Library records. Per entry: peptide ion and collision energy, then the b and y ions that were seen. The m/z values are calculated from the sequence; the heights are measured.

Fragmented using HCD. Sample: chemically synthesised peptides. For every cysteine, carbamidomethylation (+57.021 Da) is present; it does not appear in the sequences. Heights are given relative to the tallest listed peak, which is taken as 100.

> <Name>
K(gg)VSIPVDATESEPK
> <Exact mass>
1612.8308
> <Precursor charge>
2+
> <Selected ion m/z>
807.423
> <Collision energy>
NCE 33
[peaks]
1371.70 / 4.0 [y(13)], 1272.63 / 39.0 [y(12)], 1185.60 / 9.0 [y(11)], 1072.52 / 100.0 [y(10)], 975.46 / 4.0 [y(9)]
876.39 / 8.0 [y(8)], 761.37 / 11.0 [y(7)], 690.33 / 6.0 [y(6)], 589.28 / 5.0 [y(5)], 542.33 / 17.0 [b(4)]
536.76 / 2.0 [y(10)++], 460.24 / 9.0 [y(4)], 429.25 / 18.0 [b(3)], 373.21 / 2.0 [y(3)], 342.21 / 16.0 [b(2)]
244.17 / 21.0 [y(2)], 147.11 / 2.0 [y(1)]
//

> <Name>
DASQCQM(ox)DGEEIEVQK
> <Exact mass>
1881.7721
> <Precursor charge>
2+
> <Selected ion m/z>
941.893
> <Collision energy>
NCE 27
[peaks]
1609.68 / 3.0 [y(13)], 1608.62 / 7.0 [b(14)], 1509.55 / 8.0 [b(13)], 1481.62 / 65.0 [y(12)], 1380.50 / 11.0 [b(12)]
1321.59 / 39.0 [y(11)], 1267.42 / 17.0 [b(11)], 1193.54 / 62.0 [y(10)], 1138.38 / 10.0 [b(10)], 1046.50 / 66.0 [y(9)]
1009.33 / 2.0 [b(9)], 952.31 / 13.0 [b(8)], 931.47 / 58.0 [y(8)], 874.45 / 11.0 [y(7)], 848.86 / 40.0 [y(14)++]
837.29 / 11.0 [b(7)], 805.35 / 30.0 [y(13)++], 745.41 / 38.0 [y(6)], 741.32 / 56.0 [y(12)++], 690.25 / 13.0 [b(6)]
661.30 / 5.0 [y(11)++], 616.37 / 38.0 [y(5)], 562.19 / 25.0 [b(5)], 503.28 / 100.0 [y(4)], 402.16 / 16.0 [b(4)]
374.24 / 67.0 [y(3)], 275.17 / 63.0 [y(2)], 274.10 / 13.0 [b(3)], 187.07 / 32.0 [b(2)], 147.11 / 23.0 [y(1)]
//

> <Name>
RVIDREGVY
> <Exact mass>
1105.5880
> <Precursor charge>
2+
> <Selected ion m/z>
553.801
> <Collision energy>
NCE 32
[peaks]
950.49 / 61.0 [y(8)], 851.43 / 50.0 [y(7)], 738.34 / 17.0 [y(6)], 623.31 / 95.0 [y(5)], 484.29 / 100.0 [b(4)]
463.26 / 49.0 [b(8)++], 413.73 / 22.0 [b(7)++], 385.22 / 23.0 [b(6)++], 369.26 / 14.0 [b(3)], 320.70 / 26.0 [b(5)++]
281.15 / 6.0 [y(2)], 256.18 / 4.0 [b(2)], 182.08 / 54.0 [y(1)]
//

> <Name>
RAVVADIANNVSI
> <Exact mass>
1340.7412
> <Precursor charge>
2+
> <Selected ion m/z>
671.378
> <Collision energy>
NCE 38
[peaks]
1123.62 / 3.0 [b(11)], 1024.55 / 39.0 [b(10)], 910.51 / 33.0 [b(9)], 796.47 / 36.0 [b(8)], 725.43 / 39.0 [b(7)]
612.35 / 100.0 [b(6)], 562.31 / 6.0 [b(11)++], 512.78 / 10.0 [b(10)++], 497.32 / 8.0 [b(5)], 455.76 / 4.0 [b(9)++]
426.28 / 9.0 [b(4)], 398.74 / 4.0 [b(8)++], 363.22 / 7.0 [b(7)++], 327.21 / 4.0 [b(3)], 306.68 / 2.0 [b(6)++]
219.13 / 21.0 [y(2)], 132.10 / 9.0 [y(1)]
//